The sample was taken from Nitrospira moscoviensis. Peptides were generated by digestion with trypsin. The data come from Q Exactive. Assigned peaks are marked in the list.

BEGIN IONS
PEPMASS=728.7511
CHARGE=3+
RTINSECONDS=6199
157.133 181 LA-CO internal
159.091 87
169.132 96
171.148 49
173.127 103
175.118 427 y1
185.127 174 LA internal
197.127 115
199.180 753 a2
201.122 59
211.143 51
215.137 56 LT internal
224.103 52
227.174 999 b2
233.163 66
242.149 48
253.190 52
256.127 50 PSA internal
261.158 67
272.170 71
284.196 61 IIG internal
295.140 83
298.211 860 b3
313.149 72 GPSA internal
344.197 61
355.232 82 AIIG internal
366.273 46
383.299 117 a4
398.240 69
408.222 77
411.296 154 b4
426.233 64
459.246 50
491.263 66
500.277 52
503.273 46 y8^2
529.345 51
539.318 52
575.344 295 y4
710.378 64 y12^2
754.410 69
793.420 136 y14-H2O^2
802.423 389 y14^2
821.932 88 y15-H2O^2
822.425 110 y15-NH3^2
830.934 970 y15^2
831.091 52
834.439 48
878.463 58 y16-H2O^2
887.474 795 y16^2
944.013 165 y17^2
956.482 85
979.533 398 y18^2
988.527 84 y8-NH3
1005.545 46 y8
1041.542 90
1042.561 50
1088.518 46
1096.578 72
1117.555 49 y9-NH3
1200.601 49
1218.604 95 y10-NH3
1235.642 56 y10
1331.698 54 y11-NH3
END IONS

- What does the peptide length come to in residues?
  Residue count: 20.

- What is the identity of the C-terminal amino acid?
  It is arginine (R).

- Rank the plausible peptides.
  LLAIIGPSALTETLTDMLRR (0.99)
Likely interfering peptide: PVFFLPPEQLTTSTLSISGPLLDHFR/4 at m/z 728.89, with b2 197.127, b3 344.197, y3 459.246, b4 491.263, y9 1041.542